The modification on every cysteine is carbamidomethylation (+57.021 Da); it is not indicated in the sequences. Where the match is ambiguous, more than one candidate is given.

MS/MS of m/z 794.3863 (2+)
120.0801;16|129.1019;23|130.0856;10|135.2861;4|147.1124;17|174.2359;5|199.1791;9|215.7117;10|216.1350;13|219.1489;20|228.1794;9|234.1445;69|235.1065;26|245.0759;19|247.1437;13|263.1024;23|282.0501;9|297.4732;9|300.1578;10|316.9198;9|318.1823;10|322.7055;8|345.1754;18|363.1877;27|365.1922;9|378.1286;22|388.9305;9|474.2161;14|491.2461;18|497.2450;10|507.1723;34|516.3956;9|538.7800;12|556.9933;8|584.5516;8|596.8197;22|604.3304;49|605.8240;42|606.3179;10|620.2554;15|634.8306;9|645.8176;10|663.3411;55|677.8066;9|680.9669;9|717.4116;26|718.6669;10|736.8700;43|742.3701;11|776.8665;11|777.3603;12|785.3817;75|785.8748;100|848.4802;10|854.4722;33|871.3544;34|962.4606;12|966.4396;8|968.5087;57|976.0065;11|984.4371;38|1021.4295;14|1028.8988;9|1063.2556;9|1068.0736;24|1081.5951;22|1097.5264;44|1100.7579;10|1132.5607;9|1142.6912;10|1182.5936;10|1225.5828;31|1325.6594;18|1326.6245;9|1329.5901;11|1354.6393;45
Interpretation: DFDELNHILQESK
Probability: 99%
Calculated mass: 1586.7577 Da
Precursor error: +0.2 ppm
Share of listed intensity explained: 73%
Order not shown by the fragments: none
Interpreted peaks: 147.11 = y1; 234.14 = y2; 363.19 = y3; 491.25 = y4; 604.33 = y5; 717.41 = y6; 854.47 = y7; 968.51 = y8; 1081.60 = y9; 605.82 = y10++; 1325.66 = y11; 663.34 = y11++; 736.87 = y12++; 263.10 = b2; 378.13 = b3; 507.17 = b4; 620.26 = b5; 871.35 = b7; 984.44 = b8; 1097.53 = b9; 1225.58 = b10; 1354.64 = b11; 129.10 = y1-H2O; 130.09 = y1-NH3; 216.14 = y2-H2O; 345.18 = y3-H2O; 474.22 = y4-NH3; 596.82 = y10-H2O++; 966.44 = b8-H2O; 235.11 = a2; 1326.62 = a11; 785.38 = p-H2O++; 785.87 = p-NH3++; 245.08 = DE internal; 365.19 = LNH internal; 120.08 = Imm-F

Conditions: Ions fragmented via HCD. Origin: chemical peptide synthesis.